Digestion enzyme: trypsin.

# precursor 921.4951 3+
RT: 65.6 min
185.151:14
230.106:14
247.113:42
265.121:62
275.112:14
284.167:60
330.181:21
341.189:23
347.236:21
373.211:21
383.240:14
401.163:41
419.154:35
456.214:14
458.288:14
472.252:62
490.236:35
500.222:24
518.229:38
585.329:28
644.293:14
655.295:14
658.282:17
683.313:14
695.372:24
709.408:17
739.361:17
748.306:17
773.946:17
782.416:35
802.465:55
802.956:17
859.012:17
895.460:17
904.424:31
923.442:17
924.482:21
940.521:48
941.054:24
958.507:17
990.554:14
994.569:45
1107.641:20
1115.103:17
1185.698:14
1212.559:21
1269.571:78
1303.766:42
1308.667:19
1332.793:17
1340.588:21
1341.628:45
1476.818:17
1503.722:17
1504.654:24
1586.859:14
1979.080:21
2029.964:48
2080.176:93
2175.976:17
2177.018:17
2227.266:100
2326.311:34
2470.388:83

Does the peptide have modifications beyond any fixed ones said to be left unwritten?
Modifications to report: none.

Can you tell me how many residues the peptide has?
It contains 25 residues.

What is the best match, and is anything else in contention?
EYGSVFTVYLGSRPVIVLSGYQTVK
ID confidence: 0.99

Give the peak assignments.
2227.266 y20; 2080.176 y19; 2470.388 y23; 265.121 a2; 802.465 y15++; 940.521 y17++; 994.569 y9; 1303.766 y12; 518.229 b5-H2O; 419.154 b4-H2O; 782.416 y7; 2326.311 y21; 695.372 y6; 347.236 y3; 1107.641 y10; 1308.667 b24++; 859.012 y16++; 773.946 y14++; 683.313 b6; 1586.859 y15-NH3

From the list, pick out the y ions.
y3, y6, y7, y9, y10, y12, y14, y15, y16, y17, y19, y20, y21 and y23.

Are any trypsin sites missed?
The peptide contains none.

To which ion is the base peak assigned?
For m/z 2227.266, the assignment is y20: the last 20 residues (FTVYLGSRPVIVLSGYQTVK), charge 1+.